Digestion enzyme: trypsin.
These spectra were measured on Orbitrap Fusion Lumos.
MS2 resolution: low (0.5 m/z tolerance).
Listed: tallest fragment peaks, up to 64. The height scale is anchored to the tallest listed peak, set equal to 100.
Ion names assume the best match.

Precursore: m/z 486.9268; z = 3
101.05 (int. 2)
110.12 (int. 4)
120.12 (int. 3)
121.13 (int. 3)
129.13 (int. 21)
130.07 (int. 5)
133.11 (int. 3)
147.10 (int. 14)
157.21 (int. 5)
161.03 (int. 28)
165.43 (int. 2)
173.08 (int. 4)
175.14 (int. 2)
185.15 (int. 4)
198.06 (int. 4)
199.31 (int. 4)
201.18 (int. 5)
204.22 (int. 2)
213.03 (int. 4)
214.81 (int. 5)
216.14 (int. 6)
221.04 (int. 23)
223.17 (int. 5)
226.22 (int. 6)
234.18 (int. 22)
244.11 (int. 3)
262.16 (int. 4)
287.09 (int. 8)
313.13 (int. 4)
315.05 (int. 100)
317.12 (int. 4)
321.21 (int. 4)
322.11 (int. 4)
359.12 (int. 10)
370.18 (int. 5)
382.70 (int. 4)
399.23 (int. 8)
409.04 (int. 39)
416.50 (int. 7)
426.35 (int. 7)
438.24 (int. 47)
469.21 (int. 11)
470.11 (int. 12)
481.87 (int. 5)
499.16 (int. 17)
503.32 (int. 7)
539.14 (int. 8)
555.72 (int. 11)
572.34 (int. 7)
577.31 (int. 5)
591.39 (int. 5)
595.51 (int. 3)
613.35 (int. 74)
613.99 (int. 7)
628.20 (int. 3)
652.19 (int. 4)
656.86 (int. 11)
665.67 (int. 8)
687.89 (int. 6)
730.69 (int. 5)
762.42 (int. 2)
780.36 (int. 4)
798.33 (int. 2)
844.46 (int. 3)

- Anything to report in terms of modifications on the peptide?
  No, there is none to report.

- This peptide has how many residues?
  It has 12 residues.

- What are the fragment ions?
  y1 +K at 147.10, y2 +S at 234.18, y5 +ELD at 591.39, b2 +RR at 313.13, b6++ at 399.23, b8++ +AE at 499.16, b9++ +L at 555.72, b10++ +D at 613.35, b11++ +S at 656.86, b11+++ at 438.24, y2-H2O at 216.14, a1 or y1-H2O at 129.13

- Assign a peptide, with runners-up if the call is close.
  {"RRDQIQAELDSK": 0.99}

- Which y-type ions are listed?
  y1, y2 and y5.

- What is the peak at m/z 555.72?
  The peak at m/z 555.72 is the ion b9++, which here means the first 9 residues (RRDQIQAEL), charge 2+.